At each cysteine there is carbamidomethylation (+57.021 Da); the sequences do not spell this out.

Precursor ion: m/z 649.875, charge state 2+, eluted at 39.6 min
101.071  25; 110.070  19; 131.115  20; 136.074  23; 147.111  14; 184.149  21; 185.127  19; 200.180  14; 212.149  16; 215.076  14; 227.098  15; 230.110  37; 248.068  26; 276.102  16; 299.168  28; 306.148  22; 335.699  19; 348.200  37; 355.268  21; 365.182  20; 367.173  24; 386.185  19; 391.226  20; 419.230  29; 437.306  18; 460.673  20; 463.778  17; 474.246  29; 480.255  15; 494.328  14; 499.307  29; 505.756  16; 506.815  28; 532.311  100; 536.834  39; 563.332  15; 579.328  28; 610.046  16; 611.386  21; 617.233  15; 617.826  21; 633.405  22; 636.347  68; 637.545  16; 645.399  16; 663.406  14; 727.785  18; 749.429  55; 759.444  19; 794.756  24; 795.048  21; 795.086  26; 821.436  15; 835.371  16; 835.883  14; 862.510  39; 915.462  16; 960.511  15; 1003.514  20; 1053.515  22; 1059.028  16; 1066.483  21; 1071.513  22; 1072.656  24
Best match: EPPLLLGVLHPN (very high, 99%)
Modified residues: none | Chemical formula: C61H99N15O16 | Calculated monoisotopic mass: 1297.7394 Da | Bonds covered: 8 of 11 | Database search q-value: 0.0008 | Protein: Adipocyte plasma membrane-associated protein (APMAP, Q9HDC9) | Organism: Homo sapiens | Measured neutral mass: 1297.735 Da | Specificity: one end was not made by the enzyme | Stretches of unproven order: E1-P2, P3-L4, P11-N12
Fragment matches:
230.110: y2
367.173: y3
480.255: y4
579.328: y5
636.347: y6
749.429: y7
862.510: y8
1072.656: y10
536.834: y10 2+
663.406: b6
306.148: b3-H2O
419.230: b4-H2O
532.311: b5-H2O
645.399: b6-H2O
348.200: internal LHP
110.070: Imm-H

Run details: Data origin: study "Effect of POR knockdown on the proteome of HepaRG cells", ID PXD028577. Sample species: Homo sapiens. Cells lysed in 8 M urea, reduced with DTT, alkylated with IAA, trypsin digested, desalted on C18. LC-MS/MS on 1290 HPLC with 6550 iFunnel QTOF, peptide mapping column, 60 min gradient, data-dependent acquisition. Recorded for this sample: strain: HepaRG; material: differentiated HepaRG cells. The peptides come from proteins digested with trypsin. The instrument was 6550 iFunnel Q-TOF LC/MS.